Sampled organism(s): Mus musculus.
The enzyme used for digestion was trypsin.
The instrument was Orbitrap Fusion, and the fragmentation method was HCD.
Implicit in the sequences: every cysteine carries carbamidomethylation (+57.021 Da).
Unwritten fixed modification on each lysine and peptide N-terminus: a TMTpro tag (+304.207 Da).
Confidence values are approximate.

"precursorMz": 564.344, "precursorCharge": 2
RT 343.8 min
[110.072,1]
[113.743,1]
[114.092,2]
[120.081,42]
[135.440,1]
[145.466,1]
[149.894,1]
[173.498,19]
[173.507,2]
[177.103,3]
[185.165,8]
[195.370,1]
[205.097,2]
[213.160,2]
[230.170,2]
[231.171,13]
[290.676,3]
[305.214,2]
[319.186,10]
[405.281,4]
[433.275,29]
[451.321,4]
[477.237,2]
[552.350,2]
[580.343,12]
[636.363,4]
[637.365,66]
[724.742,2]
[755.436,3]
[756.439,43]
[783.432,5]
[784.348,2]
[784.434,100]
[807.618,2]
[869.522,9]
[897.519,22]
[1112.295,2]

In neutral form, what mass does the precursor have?
Neutral mass: 1126.673 Da; formula: (m/z − 1.00728) × 2.

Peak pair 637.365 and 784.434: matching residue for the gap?
Gap: 147.069 | Match: phenylalanine (F) | Residue mass: 147.068

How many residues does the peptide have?
7 amino acid residues.

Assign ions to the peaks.
231.171 [y2 +VL], 433.275 [b1 +Q], 580.343 [b2 +F], 637.365 [b3 +G], 784.434 [b4 +F], 897.519 [b5 +I], 114.092 [y1-H2O], 213.160 [y2-H2O], 405.281 [a1], 552.350 [a2], 756.439 [a4], 869.522 [a5], 177.103 [FG-CO internal], 205.097 [FG internal], 120.081 [immonium F], 305.214 [tag ion]

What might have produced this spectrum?
QFGFIVL, fairly confident

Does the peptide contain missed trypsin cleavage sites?
No.